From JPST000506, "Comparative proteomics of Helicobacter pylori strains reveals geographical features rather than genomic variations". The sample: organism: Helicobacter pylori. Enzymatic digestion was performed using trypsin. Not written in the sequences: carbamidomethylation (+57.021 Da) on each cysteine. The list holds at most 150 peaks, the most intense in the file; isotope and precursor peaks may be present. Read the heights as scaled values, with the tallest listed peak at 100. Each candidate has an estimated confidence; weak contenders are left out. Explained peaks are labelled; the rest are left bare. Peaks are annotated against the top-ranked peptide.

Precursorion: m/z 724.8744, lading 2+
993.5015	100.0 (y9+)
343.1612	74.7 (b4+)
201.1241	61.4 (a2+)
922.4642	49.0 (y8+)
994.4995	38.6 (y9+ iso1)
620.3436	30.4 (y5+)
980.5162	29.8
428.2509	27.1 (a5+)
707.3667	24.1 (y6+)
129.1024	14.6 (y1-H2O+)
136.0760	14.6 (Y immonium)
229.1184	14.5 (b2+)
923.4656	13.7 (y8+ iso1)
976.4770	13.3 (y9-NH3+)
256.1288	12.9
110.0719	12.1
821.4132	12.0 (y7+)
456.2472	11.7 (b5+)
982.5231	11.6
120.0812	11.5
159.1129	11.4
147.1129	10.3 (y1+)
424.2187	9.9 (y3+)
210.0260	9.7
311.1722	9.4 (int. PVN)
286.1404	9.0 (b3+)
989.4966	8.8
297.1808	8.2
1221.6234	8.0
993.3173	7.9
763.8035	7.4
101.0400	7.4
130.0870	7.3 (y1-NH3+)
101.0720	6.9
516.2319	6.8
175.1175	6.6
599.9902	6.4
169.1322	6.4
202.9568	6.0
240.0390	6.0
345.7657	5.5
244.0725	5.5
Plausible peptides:
* DLGGIATNSPVNYK (confident, 99%)
Mods: none
Calculated monoisotopic mass: 1447.7307 Da
Mass error: +2.4 ppm
Share of listed intensity explained: 73%
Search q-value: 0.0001
Precursor neutral mass: 1447.734 Da
Order taken from the database: D1-L2, P10-V11, N12-Y13